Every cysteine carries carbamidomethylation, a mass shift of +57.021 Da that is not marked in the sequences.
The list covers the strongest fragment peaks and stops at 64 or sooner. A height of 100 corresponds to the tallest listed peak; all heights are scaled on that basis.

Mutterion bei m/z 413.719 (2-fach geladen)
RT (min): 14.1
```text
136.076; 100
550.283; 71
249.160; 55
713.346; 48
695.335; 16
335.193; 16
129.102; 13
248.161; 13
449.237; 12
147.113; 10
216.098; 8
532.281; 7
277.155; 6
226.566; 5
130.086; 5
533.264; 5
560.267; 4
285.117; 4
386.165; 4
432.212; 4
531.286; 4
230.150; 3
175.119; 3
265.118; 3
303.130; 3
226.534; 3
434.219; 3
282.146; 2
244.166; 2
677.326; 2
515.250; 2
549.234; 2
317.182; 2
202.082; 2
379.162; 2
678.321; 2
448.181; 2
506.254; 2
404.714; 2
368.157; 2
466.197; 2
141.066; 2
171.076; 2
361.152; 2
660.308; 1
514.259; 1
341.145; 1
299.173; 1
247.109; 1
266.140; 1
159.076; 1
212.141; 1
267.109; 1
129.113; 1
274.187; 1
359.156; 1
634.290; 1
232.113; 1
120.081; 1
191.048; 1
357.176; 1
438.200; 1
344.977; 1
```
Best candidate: LYTNSTK 99%
Theoretical neutral mass: 825.4232 Da; Bond coverage: 6 of 6; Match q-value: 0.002; Observed mass: 825.423 Da; Termini: one end was not made by the enzyme; Residues whose order the peaks leave open: none
Matched peaks: y1-18 129.102 | y1-17 130.086 | Imm-Y 136.076 | y1 147.113 | int. NS 202.082 | int. TN 216.098 | y2-18 230.150 | int. YT-18 247.109 | y2 248.161 | a2 249.160 | int. YT 265.118 | b2 277.155 | int. TNS-18 285.117 | int. TNS 303.130 | y3-18 317.182 | y3 335.193 | y6^2 357.176 | int. YTN-18 361.152 | int. YTN 379.162 | precursor-18^2 404.714 | y4-17 432.212 | y4 449.237 | int. YTNS 466.197 | y5 550.283 | y6-18 695.335 | y6 713.346

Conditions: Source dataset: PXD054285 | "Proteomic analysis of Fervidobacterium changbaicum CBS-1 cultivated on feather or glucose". Sample origin: Fervidobacterium changbaicum. The sample: strain: CBS-1; genome: CP026721. The peptides result from digestion with trypsin. Spectra from Orbitrap Exploris 480.